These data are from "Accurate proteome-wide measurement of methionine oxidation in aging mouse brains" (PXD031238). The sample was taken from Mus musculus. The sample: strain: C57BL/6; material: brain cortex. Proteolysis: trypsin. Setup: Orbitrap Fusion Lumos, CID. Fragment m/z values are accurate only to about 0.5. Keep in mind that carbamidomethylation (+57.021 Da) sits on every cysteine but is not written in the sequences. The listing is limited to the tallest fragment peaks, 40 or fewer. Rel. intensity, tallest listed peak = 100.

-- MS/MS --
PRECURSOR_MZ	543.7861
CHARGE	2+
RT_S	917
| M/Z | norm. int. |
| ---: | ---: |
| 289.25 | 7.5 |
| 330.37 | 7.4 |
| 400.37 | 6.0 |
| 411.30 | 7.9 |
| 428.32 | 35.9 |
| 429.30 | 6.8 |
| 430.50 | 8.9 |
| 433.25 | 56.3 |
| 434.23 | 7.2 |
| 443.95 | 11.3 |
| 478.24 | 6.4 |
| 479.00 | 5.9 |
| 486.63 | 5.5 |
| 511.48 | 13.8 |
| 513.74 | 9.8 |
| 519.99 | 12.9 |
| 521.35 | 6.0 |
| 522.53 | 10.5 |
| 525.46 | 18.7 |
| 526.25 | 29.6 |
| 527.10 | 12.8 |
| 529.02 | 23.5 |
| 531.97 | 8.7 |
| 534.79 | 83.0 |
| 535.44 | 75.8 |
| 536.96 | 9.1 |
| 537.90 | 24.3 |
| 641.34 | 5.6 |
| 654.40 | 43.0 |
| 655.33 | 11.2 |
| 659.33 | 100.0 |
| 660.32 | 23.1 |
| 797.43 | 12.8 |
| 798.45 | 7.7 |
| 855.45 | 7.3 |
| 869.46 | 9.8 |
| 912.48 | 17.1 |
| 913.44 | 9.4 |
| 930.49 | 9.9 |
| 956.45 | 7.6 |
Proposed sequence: LSARPEGGSGR (99%)
Monoisotopic mass: 1085.5578 Da | Share of listed intensity explained: 64% | Organism: Mus musculus
Peaks accounted for: y5 (433.25), y7 (659.33), y7(2+) (330.37), y9(2+) (443.95), b4 (428.32), b5 (525.46), b6 (654.40), b9 (855.45), b10 (912.48), y7-H2O (641.34), y8-H2O (797.43), y9-NH3 (869.46), y10-NH3 (956.45), y10-H2O(2+) (478.24), b4-NH3 (411.30), a4 (400.37), p-H2O(2+) (534.79), b4+i (429.30), y5+i (434.23), b6+i (655.33), y7+i (660.32), b10+i (913.44)